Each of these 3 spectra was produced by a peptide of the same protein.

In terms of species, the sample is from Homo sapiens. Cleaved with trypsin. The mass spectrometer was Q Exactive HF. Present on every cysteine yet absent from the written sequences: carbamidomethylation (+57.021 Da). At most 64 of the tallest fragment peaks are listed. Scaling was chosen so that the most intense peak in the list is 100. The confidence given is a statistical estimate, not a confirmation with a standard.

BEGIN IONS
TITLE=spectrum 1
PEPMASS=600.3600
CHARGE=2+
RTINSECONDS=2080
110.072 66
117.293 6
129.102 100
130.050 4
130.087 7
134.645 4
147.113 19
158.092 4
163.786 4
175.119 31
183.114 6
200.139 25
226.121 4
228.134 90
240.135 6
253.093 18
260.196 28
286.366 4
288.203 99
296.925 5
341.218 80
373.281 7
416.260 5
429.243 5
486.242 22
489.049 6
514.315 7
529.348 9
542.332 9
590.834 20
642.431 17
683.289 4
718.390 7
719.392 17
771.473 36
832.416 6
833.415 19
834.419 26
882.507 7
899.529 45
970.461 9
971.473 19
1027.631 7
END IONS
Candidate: ATKQELLQLR 0.99
Fragment assignments: [(158.092, "y1-NH3"), (175.119, "y1"), (288.203, "y2"), (416.260, "y3"), (429.243, "b4"), (514.315, "y8++"), (529.348, "y4"), (642.431, "y5"), (771.473, "y6"), (882.507, "y7-NH3"), (899.529, "y7"), (1027.631, "y8")]

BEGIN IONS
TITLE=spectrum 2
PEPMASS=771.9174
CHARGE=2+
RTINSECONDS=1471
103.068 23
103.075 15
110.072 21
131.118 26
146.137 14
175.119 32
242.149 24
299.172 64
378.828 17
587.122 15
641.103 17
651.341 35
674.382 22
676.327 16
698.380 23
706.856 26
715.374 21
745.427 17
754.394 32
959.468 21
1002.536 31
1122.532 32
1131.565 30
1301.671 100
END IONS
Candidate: LQGLEQEAENKKR 0.99
Fragment assignments: [(175.119, "y1"), (242.149, "b2"), (299.172, "b3"), (651.341, "y11++"), (674.382, "y5"), (706.856, "y12-NH3++"), (715.374, "y12++"), (745.427, "y6"), (1002.536, "y8"), (1131.565, "y9"), (1301.671, "y11")]

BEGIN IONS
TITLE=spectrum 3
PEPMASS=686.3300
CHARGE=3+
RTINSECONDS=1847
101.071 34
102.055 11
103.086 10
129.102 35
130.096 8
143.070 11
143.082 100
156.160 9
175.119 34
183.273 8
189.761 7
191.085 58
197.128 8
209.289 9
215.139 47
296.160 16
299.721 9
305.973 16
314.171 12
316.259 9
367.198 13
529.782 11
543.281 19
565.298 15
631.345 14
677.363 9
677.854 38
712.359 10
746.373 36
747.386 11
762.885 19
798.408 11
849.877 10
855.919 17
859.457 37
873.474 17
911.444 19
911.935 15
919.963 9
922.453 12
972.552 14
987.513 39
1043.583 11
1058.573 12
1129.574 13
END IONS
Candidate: SMQDATQDHAVLEAERQK 0.99
Fragment assignments: [(101.071, "Q immonium"), (102.055, "E immonium"), (129.102, "y1-H2O"), (191.085, "a2"), (296.160, "internal-LEA-H2O"), (314.171, "internal-LEA"), (543.281, "y4-NH3"), (631.345, "y5"), (712.359, "y12++"), (762.885, "y13++"), (798.408, "y14++"), (855.919, "y15++"), (873.474, "y7"), (911.444, "y16-NH3++"), (919.963, "y16++"), (972.552, "y8"), (1043.583, "y9")]

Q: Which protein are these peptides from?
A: Cingulin (CGN, Q9P2M7).

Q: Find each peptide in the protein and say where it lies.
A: SMQDATQDHAVLEAERQK (532-549), ATKQELLQLR (584-593), LQGLEQEAENKKR (943-955).

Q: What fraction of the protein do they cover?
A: They account for 41 of the protein's 1203 residues (3%).